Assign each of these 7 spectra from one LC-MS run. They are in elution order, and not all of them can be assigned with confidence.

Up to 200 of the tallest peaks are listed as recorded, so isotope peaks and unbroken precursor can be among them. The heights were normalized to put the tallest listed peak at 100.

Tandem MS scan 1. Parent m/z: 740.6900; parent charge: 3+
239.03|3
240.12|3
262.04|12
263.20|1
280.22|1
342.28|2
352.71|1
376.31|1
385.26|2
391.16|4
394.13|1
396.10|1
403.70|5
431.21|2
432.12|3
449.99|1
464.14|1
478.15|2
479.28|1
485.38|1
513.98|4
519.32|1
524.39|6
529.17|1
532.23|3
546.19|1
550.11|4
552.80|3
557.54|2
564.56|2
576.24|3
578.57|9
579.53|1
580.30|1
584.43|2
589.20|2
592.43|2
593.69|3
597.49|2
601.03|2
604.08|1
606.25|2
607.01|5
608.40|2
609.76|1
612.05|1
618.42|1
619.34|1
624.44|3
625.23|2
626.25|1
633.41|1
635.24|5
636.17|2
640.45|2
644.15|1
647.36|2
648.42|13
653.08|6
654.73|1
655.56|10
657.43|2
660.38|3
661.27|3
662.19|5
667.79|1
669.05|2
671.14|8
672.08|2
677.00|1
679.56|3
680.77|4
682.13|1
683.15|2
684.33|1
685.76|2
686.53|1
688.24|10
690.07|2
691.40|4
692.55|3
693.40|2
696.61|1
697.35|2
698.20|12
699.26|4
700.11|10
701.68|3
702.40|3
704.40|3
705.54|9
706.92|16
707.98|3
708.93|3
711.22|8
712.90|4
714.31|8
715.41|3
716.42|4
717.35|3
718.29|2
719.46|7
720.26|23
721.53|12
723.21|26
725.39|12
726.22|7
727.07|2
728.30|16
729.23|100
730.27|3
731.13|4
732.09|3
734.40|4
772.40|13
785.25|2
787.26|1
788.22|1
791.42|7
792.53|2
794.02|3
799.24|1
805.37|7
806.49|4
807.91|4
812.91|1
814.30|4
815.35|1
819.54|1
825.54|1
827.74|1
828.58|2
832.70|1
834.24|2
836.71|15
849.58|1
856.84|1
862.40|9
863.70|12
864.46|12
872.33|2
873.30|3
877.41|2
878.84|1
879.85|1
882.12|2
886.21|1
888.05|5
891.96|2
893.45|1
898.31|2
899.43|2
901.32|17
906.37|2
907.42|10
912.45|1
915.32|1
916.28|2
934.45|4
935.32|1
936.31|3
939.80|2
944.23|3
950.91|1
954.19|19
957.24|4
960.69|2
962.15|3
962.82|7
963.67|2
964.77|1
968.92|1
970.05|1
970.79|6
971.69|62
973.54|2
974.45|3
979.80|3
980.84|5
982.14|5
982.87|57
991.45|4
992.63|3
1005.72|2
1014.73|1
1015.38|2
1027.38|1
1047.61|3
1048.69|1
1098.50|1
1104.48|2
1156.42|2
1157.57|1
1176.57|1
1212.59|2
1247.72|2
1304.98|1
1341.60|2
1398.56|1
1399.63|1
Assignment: QKYEETHAELEASQK(+57.02)ESR, probability 0.55; QKYEETHAELEASQKE(+57.02)SR, probability 0.10
Assignments, assuming the first:
* 262.04 = y2
* 391.16 = y3
* 576.24 = y4
* 704.40 = y5
* 791.42 = y6
* 862.40 = y7
* 991.45 = y8
* 721.53 = y12++
* 836.71 = y14++
* 901.32 = y15++
* 982.87 = y16++
* 655.56 = y16+++
* 698.20 = y17+++
* 792.53 = y6 isotope

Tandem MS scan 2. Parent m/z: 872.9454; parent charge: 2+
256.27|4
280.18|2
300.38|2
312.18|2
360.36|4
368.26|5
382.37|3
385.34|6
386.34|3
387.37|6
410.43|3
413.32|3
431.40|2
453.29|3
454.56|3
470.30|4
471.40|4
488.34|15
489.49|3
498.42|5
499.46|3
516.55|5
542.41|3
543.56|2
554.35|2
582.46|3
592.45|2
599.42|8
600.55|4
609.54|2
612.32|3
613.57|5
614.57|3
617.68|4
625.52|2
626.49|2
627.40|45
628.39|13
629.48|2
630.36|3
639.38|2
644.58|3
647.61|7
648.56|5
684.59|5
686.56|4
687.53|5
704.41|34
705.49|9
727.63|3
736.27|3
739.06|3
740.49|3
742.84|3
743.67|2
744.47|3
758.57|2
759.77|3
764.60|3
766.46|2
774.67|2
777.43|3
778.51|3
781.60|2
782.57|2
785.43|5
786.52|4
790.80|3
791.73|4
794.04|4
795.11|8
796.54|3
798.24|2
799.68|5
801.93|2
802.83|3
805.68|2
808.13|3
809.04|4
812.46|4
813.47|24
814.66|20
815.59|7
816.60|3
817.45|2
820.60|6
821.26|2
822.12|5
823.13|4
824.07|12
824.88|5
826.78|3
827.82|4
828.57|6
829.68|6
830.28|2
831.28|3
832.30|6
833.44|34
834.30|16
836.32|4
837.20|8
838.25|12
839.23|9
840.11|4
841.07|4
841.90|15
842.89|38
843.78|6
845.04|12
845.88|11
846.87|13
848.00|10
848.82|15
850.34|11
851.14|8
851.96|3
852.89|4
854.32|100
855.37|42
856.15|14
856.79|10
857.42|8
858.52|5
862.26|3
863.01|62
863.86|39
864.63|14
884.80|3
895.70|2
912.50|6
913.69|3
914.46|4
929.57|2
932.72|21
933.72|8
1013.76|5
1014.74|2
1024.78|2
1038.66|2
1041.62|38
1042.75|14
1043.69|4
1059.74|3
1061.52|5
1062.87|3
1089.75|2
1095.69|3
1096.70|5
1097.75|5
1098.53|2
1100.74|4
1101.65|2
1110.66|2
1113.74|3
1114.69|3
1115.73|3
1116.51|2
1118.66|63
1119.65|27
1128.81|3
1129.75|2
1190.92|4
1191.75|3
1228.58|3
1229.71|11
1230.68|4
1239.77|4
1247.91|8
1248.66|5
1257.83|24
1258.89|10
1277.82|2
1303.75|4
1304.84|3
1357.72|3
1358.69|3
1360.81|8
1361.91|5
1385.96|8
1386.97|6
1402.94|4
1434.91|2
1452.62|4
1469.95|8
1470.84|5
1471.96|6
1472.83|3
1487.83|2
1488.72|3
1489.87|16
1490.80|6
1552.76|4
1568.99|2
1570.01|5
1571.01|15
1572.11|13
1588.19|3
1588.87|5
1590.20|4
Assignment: VRELEGEVESEQK(+57.02)R, probability 0.90
Assignments:
* 360.36 = y2
* 488.34 = y3
* 704.41 = y5
* 833.44 = y6
* 932.72 = y7
* 1118.66 = y9
* 1360.81 = y11
* 1489.87 = y12
* 256.27 = b2
* 385.34 = b3
* 498.42 = b4
* 627.40 = b5
* 813.47 = b7
* 912.50 = b8
* 1041.62 = b9
* 1257.83 = b11
* 1571.01 = b13
* 368.26 = b3-NH3
* 1110.66 = b10-H2O
* 599.42 = a5 or y4-H2O
* 1229.71 = y10-H2O or a11
* 489.49 = y3 isotope
* 628.39 = b5 isotope
* 705.49 = y5 isotope
* 834.30 = y6 isotope
* 913.69 = b8 isotope
* 933.72 = y7 isotope
* 1042.75 = b9 isotope
* 1119.65 = y9 isotope
* 1258.89 = b11 isotope
* 1361.91 = y11 isotope
* 1490.80 = y12 isotope
* 1572.11 = b13 isotope

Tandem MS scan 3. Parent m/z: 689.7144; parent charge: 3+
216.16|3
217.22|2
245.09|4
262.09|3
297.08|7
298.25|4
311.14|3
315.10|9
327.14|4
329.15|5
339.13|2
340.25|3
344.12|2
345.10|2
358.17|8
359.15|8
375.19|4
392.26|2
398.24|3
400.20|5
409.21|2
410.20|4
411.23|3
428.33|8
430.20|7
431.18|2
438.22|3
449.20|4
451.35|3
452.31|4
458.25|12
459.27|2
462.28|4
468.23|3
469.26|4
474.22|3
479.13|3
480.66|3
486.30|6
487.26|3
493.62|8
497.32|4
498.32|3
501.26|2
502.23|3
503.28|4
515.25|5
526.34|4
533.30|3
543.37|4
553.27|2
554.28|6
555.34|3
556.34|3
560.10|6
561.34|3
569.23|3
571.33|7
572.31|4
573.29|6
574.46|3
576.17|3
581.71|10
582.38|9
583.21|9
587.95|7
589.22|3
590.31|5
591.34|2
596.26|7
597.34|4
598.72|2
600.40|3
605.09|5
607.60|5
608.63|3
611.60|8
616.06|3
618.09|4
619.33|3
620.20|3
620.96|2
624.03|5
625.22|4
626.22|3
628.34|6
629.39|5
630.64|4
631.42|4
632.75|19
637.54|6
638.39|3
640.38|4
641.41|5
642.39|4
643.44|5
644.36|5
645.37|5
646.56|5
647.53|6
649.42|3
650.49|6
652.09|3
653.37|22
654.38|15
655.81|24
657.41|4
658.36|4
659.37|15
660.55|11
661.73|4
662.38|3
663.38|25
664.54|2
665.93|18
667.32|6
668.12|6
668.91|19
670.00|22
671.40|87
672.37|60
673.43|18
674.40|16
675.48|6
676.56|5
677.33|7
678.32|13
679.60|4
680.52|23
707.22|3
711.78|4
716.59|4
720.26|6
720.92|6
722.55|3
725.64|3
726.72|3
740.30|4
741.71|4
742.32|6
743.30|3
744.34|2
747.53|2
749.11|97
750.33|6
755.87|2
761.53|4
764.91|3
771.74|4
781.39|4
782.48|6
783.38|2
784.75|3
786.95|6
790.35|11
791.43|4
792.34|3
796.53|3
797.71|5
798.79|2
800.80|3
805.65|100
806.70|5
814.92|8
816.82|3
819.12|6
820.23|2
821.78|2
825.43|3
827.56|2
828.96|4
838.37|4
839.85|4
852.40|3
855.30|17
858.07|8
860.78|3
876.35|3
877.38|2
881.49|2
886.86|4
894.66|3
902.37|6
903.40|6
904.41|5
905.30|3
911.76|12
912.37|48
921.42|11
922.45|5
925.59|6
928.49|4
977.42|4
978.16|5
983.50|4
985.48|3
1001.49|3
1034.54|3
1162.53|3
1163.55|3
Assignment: IMNVIGEPIDE(+57.02)RGPIKTK, probability 0.40; IMNVIGEPID(+57.02)ERGPIKTK, probability 0.20; IMNVIGEPIDERGPIK(+57.02)TK, probability 0.15
Assignments, assuming the first:
* 643.44 = y6
* 655.81 = y11++
* 749.11 = y13++
* 805.65 = y14++
* 855.30 = y15++
* 912.37 = y16++
* 359.15 = b3
* 458.25 = b4
* 571.33 = b5
* 628.34 = b6
* 790.35 = b14++
* 493.62 = y8++ or y13-H2O+++
* 459.27 = b4 isotope
* 572.31 = b5 isotope

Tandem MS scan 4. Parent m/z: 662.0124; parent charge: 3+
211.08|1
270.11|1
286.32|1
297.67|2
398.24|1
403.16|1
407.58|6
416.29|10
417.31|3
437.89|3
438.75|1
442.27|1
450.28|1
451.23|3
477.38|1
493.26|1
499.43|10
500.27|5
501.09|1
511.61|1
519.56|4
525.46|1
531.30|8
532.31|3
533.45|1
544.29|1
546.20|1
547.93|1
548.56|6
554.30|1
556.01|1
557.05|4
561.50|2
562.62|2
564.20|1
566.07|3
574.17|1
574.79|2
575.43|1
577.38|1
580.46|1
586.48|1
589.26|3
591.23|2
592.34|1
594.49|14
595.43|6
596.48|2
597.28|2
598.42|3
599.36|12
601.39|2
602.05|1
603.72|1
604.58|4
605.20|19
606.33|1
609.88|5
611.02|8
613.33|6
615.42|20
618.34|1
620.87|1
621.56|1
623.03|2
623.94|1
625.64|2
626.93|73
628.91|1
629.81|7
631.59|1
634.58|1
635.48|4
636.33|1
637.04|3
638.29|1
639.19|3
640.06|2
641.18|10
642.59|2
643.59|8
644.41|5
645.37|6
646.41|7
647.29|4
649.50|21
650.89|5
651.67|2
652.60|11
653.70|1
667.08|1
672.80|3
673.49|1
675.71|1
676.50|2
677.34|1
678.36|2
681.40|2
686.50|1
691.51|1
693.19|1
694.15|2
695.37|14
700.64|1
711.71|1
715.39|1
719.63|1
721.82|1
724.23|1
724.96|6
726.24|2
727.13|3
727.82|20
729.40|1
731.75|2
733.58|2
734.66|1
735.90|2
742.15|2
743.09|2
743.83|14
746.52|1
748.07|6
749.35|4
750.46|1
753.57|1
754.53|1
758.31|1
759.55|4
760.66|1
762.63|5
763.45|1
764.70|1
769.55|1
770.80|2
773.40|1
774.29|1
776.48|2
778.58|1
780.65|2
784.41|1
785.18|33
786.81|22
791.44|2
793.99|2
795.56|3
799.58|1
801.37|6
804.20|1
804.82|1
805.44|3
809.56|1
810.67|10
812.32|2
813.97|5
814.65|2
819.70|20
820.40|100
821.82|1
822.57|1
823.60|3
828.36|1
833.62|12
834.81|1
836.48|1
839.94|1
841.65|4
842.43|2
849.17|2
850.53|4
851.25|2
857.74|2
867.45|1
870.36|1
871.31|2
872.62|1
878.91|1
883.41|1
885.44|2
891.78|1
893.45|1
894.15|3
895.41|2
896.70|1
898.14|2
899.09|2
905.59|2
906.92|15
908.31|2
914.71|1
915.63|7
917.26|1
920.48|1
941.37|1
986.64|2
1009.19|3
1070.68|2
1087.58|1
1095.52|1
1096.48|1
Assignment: (+57.02)-ARVDVERDNLIDDLQR, probability 0.35
Assignments:
* 416.29 = y3
* 531.30 = y4
* 646.41 = y5
* 759.55 = y6
* 743.83 = y12++
* 850.53 = y14++
* 499.43 = b4
* 598.42 = b5
* 557.05 = b9++
* 727.82 = b12++
* 785.18 = b13++
* 417.31 = y3 isotope
* 532.31 = y4 isotope
* 647.29 = y5 isotope
* 760.66 = y6 isotope

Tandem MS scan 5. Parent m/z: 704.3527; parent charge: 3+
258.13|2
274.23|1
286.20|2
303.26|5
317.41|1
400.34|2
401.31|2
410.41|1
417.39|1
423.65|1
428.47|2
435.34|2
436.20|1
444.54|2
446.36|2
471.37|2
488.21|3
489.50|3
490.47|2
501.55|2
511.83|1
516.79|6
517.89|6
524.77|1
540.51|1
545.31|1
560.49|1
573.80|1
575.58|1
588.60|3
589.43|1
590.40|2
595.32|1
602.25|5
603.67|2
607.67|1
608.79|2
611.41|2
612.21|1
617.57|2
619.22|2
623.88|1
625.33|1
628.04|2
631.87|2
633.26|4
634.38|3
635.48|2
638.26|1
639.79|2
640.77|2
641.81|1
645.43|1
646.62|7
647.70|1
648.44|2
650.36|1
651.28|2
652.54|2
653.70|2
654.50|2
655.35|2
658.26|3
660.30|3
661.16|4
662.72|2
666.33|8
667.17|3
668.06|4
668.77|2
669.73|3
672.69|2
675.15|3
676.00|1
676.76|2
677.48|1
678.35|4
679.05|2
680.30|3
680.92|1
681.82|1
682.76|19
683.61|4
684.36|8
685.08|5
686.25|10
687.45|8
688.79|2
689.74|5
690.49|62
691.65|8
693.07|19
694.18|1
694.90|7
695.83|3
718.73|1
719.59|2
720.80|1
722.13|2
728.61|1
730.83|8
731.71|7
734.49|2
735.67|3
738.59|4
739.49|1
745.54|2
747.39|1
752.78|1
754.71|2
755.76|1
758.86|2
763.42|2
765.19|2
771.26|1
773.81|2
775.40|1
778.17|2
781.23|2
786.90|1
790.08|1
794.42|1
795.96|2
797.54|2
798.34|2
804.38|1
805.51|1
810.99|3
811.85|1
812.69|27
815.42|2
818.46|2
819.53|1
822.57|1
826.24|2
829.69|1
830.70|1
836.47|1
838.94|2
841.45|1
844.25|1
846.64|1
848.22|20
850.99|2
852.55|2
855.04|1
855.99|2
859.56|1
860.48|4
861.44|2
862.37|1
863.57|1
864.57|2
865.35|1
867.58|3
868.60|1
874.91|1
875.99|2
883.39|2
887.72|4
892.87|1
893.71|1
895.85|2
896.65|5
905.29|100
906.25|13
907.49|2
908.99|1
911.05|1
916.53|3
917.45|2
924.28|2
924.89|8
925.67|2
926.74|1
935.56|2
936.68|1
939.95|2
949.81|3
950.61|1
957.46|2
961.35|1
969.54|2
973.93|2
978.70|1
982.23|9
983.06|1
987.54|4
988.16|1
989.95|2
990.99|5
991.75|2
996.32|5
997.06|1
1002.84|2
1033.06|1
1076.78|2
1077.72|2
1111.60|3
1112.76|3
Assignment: MK(+43.01)NAYEESLDQLETLKR, probability 0.75; (+43.01)-MKNAYEESLDQLETLKR, probability 0.15
Assignments, assuming the first:
* 887.72 = y7
* 730.83 = y12++
* 812.69 = y13++
* 848.22 = y14++
* 488.21 = b4
* 651.28 = b5
* 905.29 = y15++ or b15++

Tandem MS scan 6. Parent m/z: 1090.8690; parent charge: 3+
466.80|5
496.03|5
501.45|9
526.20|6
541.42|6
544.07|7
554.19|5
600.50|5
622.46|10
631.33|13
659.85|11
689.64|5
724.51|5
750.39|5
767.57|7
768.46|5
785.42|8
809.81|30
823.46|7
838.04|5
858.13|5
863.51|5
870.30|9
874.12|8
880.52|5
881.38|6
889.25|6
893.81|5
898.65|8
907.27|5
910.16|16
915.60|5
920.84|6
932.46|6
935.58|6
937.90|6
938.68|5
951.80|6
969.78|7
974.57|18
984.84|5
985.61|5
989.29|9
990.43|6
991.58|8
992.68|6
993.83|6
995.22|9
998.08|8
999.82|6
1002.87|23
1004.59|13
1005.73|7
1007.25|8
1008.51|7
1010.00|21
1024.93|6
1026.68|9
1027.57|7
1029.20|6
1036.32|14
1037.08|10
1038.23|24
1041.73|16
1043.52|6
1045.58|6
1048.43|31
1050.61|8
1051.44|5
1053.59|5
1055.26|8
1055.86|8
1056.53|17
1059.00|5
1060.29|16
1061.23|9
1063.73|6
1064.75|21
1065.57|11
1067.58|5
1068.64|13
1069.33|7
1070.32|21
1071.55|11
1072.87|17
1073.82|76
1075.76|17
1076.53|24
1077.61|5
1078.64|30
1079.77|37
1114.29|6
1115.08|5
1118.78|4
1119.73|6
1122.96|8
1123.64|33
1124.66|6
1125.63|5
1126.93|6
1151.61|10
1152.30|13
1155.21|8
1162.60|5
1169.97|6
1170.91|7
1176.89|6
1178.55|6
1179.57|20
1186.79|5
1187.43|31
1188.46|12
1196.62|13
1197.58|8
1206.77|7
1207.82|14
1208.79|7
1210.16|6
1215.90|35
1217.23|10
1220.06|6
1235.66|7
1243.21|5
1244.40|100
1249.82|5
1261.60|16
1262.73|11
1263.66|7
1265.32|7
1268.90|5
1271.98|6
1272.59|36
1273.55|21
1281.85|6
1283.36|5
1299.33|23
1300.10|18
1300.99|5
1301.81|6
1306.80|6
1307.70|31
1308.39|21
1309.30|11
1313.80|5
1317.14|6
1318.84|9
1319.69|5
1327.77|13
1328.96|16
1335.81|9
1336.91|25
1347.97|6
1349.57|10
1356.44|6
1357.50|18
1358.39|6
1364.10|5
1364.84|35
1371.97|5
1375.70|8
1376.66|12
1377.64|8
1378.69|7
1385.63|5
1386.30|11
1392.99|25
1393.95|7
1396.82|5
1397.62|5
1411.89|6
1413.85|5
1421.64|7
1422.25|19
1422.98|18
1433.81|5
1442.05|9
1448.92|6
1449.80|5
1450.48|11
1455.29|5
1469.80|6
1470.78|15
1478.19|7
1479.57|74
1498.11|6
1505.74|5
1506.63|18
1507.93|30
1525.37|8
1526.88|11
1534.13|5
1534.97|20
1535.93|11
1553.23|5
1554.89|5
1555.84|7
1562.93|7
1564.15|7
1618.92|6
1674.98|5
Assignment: (+57.02)-EKNDLQLQVQAEAEGLADAEERC(+57.02)DQLIK, probability 0.20; EK(+57.02)NDLQLQVQAEAEGLADAEERC(+57.02)DQLIK, probability 0.15; E(+57.02)KNDLQLQVQAEAEGLADAEERC(+57.02)DQLIK, probability 0.10; EKNDLQLQVQAE(+57.02)AEGLADAEERC(+57.02)DQLIK, probability 0.05
Assignments, assuming the first:
* 501.45 = y4
* 932.46 = y7
* 1261.60 = y10
* 631.33 = y10++
* 1376.66 = y11
* 874.12 = y15++
* 1073.82 = y19++
* 1122.96 = y20++
* 1187.43 = y21++
* 1307.70 = y23++
* 785.42 = b6
* 1026.68 = b8
* 1506.63 = b26++ or b13-H2O
* 1027.57 = b8 isotope
* 1262.73 = y10 isotope
* 1377.64 = y11 isotope

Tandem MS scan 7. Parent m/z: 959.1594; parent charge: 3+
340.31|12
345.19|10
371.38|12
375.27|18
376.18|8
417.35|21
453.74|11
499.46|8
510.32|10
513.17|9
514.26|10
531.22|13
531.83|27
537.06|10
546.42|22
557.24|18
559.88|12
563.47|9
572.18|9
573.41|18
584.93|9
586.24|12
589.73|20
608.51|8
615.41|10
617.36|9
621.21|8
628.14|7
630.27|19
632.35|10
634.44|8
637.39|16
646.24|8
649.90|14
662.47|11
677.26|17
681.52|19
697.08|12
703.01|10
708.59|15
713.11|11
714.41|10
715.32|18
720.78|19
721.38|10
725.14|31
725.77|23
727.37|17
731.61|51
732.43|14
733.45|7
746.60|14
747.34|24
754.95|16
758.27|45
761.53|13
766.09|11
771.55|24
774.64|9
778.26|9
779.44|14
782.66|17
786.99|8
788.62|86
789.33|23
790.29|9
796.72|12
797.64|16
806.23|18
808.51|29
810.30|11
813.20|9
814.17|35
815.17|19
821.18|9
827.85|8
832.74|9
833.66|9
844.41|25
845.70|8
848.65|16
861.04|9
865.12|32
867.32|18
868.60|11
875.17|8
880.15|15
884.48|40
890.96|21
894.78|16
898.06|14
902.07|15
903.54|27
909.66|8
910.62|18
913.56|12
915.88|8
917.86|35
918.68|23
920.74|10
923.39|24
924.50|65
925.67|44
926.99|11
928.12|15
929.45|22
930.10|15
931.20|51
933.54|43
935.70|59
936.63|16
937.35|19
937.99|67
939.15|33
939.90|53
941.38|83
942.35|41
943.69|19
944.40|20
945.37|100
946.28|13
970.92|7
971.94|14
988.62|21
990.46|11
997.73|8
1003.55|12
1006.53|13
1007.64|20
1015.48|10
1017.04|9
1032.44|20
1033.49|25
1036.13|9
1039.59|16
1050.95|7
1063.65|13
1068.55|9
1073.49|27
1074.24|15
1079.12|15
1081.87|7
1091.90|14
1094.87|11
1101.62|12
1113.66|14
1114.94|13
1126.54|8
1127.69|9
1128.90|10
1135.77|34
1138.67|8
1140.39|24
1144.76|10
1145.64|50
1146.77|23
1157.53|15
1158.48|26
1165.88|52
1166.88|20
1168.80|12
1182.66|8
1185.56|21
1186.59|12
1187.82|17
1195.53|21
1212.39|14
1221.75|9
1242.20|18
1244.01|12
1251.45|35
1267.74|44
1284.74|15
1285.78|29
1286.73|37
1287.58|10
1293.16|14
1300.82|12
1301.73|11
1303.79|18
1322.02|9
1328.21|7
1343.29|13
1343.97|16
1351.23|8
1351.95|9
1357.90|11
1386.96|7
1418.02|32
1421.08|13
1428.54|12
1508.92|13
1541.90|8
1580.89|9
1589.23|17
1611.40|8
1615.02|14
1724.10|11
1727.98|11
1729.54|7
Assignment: M(+15.99)QGTLEDQIISANPLLEAFGNAK(+43.01)TVR, probability 0.40
Assignments:
* 546.42 = y4
* 731.61 = y6
* 788.62 = y7
* 935.70 = y8
* 1135.77 = y10
* 1300.82 = y24++
* 1145.64 = b10
* 1303.79 = b12
* 758.27 = b14++
* 1165.88 = b22++
* 1251.45 = b23++
* 417.35 = b4-NH3
* 1127.69 = b10-H2O
* 1285.78 = b12-H2O
* 1286.73 = b12-NH3
* 732.43 = y6 isotope
* 936.63 = y8 isotope
* 1146.77 = b10 isotope
* 1287.58 = b12-NH3 isotope

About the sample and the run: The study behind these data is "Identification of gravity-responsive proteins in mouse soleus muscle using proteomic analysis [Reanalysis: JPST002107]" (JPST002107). Organism(s): Mus musculus. Proteomic study of mouse soleus muscle under altered gravity (spaceflight, hypergravity and hindlimb unloading) to find gravity-responsive proteins linked to muscle and bone loss. Muscles from male C57BL/6J mice were analysed against matched controls, and soluble and insoluble protein fractions appear to have been measured separately. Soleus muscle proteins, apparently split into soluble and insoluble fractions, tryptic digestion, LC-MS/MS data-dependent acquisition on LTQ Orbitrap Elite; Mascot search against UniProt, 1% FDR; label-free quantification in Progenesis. Recorded for this sample: strain: C57BL/6J; material: soleus muscle; treatment: hindlimb unloading. Protein digestion was performed with trypsin. Instrument: LTQ Orbitrap Elite. MS2 resolution: low (0.5 m/z tolerance).